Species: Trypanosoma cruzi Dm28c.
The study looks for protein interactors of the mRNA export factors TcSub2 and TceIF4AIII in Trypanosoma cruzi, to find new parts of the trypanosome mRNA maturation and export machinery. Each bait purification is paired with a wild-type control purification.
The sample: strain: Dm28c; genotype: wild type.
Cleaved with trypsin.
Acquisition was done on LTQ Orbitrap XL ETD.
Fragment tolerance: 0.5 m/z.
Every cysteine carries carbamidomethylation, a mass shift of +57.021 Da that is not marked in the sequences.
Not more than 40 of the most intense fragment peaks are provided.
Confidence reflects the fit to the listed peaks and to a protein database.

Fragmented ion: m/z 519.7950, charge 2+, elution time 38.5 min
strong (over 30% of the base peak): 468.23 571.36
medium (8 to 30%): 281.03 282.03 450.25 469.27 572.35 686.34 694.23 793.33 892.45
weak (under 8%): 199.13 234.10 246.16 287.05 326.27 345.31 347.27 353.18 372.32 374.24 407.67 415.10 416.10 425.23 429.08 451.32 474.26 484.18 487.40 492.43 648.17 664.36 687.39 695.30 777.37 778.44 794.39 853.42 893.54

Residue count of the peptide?
9 amino acid residues.

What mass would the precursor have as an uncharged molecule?
The calculation (m/z − 1.00728) × 2 returns 1037.575 Da.

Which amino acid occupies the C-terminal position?
It is lysine (K).

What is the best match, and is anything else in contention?
(pyro)-QLKDPEVVK (99%)

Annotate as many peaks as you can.
  246.16 y2
  345.31 y3
  353.18 b3
  407.67 y7++
  450.25 b4-H2O
  468.23 b4
  469.27 b4 isotope
  474.26 y4
  571.36 y5
  572.35 y5 isotope
  686.34 y6
  687.39 y6 isotope
  694.23 b6
  695.30 b6 isotope
  793.33 b7
  794.39 b7 isotope
  892.45 b8
  893.54 b8 isotope